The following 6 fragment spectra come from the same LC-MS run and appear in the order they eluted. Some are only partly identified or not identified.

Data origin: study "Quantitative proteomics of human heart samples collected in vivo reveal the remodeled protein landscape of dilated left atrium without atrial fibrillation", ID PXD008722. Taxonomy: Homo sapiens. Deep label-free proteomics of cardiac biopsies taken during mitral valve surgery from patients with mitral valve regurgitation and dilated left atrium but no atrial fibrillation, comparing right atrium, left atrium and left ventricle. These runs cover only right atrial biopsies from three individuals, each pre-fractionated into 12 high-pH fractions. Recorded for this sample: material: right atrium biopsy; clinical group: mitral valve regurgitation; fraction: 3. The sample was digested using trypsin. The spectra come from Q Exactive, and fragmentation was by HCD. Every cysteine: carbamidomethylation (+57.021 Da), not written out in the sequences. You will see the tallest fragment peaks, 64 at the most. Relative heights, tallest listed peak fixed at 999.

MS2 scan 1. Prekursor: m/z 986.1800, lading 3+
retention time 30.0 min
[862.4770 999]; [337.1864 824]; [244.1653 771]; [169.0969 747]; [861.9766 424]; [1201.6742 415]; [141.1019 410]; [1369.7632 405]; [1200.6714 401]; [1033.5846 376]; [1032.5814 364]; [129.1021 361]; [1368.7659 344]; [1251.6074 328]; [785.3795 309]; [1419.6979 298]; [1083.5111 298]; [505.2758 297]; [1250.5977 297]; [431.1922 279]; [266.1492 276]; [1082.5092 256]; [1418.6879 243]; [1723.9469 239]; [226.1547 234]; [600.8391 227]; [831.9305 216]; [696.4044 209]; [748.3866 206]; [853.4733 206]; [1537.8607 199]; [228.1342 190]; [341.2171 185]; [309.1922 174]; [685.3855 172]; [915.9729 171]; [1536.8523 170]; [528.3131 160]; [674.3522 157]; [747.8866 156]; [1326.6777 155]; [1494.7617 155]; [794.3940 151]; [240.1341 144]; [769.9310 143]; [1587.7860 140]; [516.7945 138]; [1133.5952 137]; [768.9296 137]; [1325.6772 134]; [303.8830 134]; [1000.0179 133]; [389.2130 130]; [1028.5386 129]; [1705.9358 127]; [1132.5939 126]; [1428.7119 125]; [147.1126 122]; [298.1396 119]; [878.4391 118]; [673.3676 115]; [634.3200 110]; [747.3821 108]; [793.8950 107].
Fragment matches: none
Putative peptide: unknown

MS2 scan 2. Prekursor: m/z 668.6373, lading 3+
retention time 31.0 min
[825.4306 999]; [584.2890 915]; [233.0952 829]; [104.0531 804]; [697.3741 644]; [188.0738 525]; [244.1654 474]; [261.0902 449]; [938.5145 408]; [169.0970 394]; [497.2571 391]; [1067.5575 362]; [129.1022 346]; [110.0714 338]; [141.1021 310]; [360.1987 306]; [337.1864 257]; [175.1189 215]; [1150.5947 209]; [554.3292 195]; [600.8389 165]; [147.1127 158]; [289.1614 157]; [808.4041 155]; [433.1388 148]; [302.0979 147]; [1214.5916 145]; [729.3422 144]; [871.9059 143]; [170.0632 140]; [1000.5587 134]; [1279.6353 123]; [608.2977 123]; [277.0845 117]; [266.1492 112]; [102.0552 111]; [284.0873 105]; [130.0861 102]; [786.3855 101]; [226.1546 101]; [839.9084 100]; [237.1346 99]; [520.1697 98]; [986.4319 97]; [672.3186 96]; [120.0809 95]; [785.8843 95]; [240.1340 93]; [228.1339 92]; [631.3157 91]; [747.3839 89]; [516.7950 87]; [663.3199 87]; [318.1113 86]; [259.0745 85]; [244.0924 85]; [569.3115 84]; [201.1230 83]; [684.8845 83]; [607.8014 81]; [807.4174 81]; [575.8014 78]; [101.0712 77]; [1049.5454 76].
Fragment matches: none
Putative peptide: unassigned
Seems to contain ions of: MEGDLNEM(ox)EIQLSHANR, 3+, precursor 668.30. Ions: y1 175.1189, b2 261.0902, y2 289.1614, b3 318.1113, y3 360.1987, b4 433.1388, y4 497.2571, y5 584.2890, y6 697.3741, y7 825.4306, y8 938.5145, y9 1067.5575, y10 1214.5916

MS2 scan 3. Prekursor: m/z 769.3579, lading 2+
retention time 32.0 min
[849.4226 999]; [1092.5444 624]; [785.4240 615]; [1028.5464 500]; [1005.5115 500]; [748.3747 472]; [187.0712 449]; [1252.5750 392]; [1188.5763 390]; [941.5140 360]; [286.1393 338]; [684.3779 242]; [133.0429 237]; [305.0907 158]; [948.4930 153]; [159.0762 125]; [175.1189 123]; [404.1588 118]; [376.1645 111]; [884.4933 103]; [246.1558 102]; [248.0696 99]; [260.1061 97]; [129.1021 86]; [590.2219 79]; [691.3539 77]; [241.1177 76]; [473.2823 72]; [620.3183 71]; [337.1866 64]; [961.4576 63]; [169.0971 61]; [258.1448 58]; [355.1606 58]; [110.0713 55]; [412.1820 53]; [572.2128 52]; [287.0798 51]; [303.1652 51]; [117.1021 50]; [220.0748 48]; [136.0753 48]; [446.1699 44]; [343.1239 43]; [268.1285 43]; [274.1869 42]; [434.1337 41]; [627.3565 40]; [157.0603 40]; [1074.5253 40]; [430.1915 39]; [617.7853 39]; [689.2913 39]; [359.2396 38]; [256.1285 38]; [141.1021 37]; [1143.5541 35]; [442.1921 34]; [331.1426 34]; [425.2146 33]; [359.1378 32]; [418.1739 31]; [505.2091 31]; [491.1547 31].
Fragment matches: none
Putative peptide: unassigned

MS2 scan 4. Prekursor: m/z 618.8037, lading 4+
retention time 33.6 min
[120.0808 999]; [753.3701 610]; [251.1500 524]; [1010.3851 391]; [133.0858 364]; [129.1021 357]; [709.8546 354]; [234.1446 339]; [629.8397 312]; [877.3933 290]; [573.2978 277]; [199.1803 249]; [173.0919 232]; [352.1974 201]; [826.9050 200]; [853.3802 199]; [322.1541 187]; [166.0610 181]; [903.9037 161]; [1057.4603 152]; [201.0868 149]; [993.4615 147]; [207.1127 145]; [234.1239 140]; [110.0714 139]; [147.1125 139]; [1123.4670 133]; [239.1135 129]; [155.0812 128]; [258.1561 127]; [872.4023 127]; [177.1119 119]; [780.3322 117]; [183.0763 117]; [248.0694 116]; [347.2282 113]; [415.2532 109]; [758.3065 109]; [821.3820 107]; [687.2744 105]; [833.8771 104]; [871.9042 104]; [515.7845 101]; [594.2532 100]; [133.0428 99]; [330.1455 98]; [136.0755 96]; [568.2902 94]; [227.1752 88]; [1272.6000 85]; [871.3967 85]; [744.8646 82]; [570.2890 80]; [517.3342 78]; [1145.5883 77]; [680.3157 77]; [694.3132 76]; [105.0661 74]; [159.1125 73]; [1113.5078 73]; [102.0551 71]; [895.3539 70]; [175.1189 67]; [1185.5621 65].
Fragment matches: none
Putative peptide: unassigned

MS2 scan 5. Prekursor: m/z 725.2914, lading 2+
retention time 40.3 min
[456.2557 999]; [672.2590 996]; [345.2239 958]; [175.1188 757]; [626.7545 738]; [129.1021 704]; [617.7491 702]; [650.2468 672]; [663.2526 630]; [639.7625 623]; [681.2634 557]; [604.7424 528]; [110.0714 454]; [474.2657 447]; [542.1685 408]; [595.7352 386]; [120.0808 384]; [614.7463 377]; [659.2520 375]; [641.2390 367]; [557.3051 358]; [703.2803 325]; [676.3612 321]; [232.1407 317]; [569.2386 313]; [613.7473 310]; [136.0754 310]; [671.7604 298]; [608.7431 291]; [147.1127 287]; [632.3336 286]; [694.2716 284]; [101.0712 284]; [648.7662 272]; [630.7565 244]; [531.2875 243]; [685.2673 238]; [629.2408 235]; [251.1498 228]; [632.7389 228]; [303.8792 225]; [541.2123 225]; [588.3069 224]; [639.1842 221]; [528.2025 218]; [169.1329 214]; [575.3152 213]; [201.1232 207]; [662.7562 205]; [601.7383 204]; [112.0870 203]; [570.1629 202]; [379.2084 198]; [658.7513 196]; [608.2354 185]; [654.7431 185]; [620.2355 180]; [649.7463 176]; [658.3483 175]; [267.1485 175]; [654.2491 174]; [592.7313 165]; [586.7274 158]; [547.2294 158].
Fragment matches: none
Putative peptide: unidentified

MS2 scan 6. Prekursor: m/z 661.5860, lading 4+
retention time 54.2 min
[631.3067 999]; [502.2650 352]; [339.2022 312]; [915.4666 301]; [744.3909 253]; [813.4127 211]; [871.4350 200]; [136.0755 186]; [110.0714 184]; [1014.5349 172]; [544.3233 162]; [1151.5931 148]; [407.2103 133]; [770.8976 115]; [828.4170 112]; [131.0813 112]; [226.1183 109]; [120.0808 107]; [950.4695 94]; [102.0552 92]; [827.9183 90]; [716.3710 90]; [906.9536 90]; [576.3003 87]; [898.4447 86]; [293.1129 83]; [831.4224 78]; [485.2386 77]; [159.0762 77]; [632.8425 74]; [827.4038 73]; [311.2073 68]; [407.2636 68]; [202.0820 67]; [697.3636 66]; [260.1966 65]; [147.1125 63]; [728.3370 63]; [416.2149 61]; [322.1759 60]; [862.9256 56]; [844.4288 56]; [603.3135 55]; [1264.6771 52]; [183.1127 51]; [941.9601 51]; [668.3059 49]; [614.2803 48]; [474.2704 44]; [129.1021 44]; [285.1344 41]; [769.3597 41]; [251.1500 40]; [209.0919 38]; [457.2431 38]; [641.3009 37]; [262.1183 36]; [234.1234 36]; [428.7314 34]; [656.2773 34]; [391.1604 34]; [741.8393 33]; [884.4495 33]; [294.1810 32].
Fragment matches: none
Putative peptide: unknown